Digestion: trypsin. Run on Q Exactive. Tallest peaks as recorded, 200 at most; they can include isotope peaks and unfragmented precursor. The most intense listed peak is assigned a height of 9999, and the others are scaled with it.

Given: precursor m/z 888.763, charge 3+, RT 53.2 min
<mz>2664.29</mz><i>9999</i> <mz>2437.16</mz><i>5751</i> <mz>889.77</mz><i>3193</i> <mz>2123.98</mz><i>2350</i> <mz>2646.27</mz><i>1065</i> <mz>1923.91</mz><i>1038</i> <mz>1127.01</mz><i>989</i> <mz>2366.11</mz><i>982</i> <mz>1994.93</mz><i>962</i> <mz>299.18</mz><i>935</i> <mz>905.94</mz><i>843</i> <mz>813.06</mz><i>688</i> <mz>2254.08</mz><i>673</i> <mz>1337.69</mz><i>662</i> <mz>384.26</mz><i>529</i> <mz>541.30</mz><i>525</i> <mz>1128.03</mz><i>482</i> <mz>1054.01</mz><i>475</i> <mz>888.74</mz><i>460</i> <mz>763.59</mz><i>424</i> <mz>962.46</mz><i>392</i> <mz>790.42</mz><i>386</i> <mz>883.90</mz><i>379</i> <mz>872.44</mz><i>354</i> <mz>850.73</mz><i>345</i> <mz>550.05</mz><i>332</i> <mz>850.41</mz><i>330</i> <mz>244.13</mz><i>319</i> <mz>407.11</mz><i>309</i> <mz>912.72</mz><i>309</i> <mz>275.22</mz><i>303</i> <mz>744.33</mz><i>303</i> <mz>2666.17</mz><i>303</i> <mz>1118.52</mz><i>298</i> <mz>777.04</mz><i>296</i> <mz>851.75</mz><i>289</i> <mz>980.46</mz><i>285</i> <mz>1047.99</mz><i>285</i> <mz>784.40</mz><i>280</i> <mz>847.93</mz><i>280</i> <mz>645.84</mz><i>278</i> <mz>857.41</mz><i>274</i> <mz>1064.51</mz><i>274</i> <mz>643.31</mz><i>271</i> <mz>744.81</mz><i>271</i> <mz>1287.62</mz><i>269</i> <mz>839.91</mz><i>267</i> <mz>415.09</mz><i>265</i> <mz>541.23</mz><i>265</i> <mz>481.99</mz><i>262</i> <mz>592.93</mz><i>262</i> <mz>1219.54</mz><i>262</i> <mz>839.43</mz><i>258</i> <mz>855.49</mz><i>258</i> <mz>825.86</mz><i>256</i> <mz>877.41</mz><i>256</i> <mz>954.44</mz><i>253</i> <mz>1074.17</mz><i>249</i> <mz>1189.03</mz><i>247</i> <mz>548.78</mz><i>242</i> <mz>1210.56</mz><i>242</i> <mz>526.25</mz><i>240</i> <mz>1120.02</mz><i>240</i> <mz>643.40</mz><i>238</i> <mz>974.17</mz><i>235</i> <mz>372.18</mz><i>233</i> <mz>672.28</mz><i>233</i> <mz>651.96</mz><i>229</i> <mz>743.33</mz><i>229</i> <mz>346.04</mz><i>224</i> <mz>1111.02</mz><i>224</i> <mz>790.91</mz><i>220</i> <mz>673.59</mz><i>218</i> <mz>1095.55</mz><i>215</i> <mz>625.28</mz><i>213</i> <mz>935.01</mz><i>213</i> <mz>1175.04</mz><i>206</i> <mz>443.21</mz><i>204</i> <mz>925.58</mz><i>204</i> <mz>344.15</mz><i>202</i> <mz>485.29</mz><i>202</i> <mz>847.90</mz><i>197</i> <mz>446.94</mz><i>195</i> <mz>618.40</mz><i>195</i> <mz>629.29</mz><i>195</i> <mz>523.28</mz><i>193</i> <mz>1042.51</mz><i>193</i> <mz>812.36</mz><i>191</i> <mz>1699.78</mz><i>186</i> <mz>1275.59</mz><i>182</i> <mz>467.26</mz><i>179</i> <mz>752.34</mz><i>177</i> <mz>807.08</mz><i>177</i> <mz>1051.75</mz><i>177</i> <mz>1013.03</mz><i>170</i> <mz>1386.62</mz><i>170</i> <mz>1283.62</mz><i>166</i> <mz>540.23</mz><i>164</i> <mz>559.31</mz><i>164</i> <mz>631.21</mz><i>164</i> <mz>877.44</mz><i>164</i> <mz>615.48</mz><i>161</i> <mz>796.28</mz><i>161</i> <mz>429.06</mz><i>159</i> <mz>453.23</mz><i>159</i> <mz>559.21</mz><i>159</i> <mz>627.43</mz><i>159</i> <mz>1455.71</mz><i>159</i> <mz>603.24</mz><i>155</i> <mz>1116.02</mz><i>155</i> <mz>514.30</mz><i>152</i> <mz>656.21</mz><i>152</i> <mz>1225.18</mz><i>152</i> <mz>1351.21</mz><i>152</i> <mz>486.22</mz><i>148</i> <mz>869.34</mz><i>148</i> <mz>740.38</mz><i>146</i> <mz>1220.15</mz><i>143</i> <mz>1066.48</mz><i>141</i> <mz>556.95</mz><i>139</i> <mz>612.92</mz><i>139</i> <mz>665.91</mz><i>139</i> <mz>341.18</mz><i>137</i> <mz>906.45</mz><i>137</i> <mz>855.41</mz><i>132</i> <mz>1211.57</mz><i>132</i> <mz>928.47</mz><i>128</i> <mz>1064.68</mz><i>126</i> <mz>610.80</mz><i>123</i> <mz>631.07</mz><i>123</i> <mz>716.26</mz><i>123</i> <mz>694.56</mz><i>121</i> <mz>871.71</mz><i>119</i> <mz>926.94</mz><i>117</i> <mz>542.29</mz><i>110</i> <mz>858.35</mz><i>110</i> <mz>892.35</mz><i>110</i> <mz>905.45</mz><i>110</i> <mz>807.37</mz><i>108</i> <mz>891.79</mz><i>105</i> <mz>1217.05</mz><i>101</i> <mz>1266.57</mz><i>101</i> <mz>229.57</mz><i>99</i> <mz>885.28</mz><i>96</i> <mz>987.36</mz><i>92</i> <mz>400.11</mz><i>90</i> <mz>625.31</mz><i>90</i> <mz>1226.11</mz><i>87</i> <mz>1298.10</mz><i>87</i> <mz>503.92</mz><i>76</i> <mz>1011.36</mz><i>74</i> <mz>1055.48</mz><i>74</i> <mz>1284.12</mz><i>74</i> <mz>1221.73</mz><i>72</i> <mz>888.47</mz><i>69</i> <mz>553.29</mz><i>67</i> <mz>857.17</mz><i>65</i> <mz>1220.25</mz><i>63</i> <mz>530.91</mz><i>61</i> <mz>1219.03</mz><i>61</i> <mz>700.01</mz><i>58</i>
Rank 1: VQALEEANN(+0.98)DLENKIQDWYDKK (55%); or VQALEEAN(+0.98)NDLENKIQDWYDKK (40%)
The site of the modification is ambiguous.
Observed mass: 2663.267 Da
Fragment assignments under the best match: [(299.18, "b3"), (523.28, "b5-18"), (541.30, "b5"), (553.29, "y4"), (790.42, "y12^2"), (790.91, "y12^2 M+1"), (813.06, "y20^3"), (847.93, "y13^2"), (855.41, "b8"), (905.45, "y14^2"), (905.94, "b16^2"), (906.45, "b16^2 M+1"), (954.44, "b17-18^2"), (962.46, "y15^2"), (1047.99, "b18-17^2"), (1095.55, "y8"), (1118.52, "y18-17^2"), (1127.01, "y18^2"), (1175.04, "y19-17^2"), (1210.56, "y20-17^2"), (1337.69, "y10"), (1923.91, "y15"), (1994.93, "y16"), (2123.98, "y17"), (2366.11, "y19"), (2437.16, "y20"), (2664.29, "precursor")]